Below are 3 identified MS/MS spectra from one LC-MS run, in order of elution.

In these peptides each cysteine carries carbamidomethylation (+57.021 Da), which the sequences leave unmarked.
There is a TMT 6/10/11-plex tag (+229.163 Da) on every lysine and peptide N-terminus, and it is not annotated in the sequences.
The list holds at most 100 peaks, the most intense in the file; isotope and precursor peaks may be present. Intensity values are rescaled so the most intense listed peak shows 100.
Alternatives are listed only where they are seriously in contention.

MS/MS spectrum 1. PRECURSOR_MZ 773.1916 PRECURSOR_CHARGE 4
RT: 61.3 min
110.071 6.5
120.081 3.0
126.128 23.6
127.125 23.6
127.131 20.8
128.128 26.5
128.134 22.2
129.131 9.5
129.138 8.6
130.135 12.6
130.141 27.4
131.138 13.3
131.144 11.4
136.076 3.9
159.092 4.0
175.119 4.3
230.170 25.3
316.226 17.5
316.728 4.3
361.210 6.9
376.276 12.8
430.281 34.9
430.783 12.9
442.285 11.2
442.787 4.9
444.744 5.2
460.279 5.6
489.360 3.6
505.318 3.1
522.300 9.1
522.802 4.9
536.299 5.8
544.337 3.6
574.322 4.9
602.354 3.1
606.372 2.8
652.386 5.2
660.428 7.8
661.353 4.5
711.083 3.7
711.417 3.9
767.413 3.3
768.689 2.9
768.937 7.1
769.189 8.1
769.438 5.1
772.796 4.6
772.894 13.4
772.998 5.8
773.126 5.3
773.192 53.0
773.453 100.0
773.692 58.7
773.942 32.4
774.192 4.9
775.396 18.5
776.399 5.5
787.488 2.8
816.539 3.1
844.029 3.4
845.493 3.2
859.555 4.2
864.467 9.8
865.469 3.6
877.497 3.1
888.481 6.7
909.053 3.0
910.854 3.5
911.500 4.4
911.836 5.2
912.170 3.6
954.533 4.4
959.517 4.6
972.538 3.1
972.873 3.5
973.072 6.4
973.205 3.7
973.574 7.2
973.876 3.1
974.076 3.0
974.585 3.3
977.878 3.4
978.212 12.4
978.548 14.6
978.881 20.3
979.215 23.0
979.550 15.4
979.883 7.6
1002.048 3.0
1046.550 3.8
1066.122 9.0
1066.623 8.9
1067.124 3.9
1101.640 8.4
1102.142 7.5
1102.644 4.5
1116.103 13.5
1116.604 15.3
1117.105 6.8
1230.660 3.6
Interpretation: MVNSNLASVEELKEIDVEVRK
Confidence in the match: 0.99
Could also be: none found
Chemical formula: C126[13C]12H236N31[15N]3O42S | Mass error: -1.2 ppm | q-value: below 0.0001 | From protein: Pyruvate dehydrogenase E1 component subunit alpha, somatic form, mitochondrial (Pdha1, P35486) | Order not fixed by the main ion series: K13-E14, I15-D16, V17-E18, V19-R20
Fragment assignments:
126.128	reporter
127.125	reporter
127.131	reporter
128.128	reporter
128.134	reporter
129.131	reporter
129.138	reporter
130.135	reporter
130.141	reporter
131.138	reporter
131.144	reporter
230.170	cleaved tag
316.226	y3++
316.728	y3++ 13C
361.210	b1
376.276	y1
430.281	y5++
430.783	y5++ 13C
460.279	b2
544.337	y7++
574.322	b3
661.353	b4
711.083	y14+++
711.417	y14+++ 13C
768.689	prec-H2O++++
768.937	prec-NH3++++
769.189	prec-NH3++++ 13C
769.438	prec-NH3++++ 13C2
773.192	prec++++
775.396	b5
776.399	b5 13C
787.488	y9++
844.029	y10++
859.555	y5
877.497	y19+++
888.481	b6
959.517	b7
973.072	y12++
973.574	y12++ 13C
974.076	y12++ 13C2
974.585	y12++ 13C3
1002.048	b14++
1046.550	b8
1066.122	y14++
1066.623	y14++ 13C
1067.124	y14++ 13C2
1101.640	y15++
1102.142	y15++ 13C
1102.644	y15++ 13C2
1116.103	b16++
1116.604	b16++ 13C
1117.105	b16++ 13C2

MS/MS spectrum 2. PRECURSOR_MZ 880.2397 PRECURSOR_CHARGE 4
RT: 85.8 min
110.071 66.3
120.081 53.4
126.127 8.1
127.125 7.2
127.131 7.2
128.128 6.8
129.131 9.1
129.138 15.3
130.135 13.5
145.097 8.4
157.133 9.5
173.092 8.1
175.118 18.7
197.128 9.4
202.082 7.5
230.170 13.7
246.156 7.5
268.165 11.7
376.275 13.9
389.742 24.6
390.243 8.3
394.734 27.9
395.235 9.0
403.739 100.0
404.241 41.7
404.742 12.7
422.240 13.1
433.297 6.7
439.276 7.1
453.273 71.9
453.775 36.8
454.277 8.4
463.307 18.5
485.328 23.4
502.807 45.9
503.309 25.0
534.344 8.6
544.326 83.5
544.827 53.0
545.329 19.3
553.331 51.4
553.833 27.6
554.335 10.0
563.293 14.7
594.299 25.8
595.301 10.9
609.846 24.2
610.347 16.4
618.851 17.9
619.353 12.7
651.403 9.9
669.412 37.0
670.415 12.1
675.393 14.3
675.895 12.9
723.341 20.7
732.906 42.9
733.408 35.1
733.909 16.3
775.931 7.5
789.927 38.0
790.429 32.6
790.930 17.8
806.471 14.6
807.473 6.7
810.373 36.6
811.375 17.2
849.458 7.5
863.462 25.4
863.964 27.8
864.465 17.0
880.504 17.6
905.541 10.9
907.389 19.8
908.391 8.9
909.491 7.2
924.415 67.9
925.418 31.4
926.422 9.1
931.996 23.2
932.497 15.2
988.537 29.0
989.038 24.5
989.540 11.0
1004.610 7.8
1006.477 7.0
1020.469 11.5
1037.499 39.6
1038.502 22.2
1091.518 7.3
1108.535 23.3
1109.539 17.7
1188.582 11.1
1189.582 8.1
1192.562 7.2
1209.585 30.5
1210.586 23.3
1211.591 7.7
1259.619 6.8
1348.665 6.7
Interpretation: NVCLMTDKNLSQLPPVQIVMDSLSK
Confidence in the match: 0.90
Could also be: none found
Chemical formula: C145[13C]12H268N35[15N]3O45S3 | Mass error: -0.8 ppm | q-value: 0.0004 | From protein: Hydroxyacid-oxoacid transhydrogenase, mitochondrial (Adhfe1, Q8R0N6) | Order not fixed by the main ion series: N1-Q12, P14-V19, M20-L23
Fragment assignments:
126.127	reporter
127.125	reporter
127.131	reporter
128.128	reporter
129.131	reporter
129.138	reporter
130.135	reporter
230.170	cleaved tag
376.275	y1
463.307	y2
909.491	y6
931.996	b12++
932.497	b12++ 13C
988.537	b13++
989.038	b13++ 13C
989.540	b13++ 13C2
Probably mixed in: AALPSHVVTMLDNFPTNLHPMSQLSAAITALNSESNFAR [z=5] - y1 175.118, y2 246.156, b3 485.328, y5 594.299, b5 669.412, y6 723.341, b6 806.471, y7 810.373, b7 905.541, y8 924.415, b8 1004.610, y9 1037.499, y10 1108.535, y11 1209.585

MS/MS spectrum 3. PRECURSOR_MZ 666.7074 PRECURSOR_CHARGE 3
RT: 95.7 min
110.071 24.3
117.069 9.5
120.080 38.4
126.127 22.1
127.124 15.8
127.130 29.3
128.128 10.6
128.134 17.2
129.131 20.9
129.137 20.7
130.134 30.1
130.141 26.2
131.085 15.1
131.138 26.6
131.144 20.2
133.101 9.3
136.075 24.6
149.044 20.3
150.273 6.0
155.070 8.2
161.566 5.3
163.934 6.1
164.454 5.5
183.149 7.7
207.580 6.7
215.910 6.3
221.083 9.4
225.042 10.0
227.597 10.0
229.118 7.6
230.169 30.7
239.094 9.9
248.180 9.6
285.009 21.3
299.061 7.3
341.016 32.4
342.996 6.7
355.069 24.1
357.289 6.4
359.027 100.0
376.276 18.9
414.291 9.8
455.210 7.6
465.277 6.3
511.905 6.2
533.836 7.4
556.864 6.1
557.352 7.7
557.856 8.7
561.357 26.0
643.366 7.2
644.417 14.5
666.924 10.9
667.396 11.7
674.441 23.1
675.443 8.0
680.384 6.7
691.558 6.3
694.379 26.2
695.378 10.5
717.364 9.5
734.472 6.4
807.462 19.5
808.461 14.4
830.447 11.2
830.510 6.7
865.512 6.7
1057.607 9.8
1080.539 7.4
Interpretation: IAFIPFSYLIDQWR
Confidence in the match: 0.90
Could also be: none found
Chemical formula: C96[13C]4H145N20[15N]O22 | Mass error: +1.3 ppm | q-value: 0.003 | From protein: Angiotensin-converting enzyme (Ace, P09470) | Order not fixed by the main ion series: I1-A2, P5-F6, S7-Y8, I10-R14
Fragment assignments:
120.080	Imm-F
126.127	reporter
127.124	reporter
127.130	reporter
128.128	reporter
128.134	reporter
129.131	reporter
129.137	reporter
130.134	reporter
130.141	reporter
131.138	reporter
131.144	reporter
136.075	Imm-Y
230.169	cleaved tag
414.291	b2
561.357	b3
674.441	b4
675.443	b4 13C
717.364	y5
830.447	y6
1080.539	y8

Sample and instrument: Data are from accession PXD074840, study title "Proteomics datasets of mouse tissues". The material is from Mus musculus. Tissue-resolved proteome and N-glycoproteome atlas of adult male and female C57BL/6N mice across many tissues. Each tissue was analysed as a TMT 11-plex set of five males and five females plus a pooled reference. Experimental condition: strain: C57BL/6N; sex: male and female mixed in TMT set. Peptides were produced with trypsin as the protease. Instrument = Orbitrap Exploris 240; fragmentation = HCD.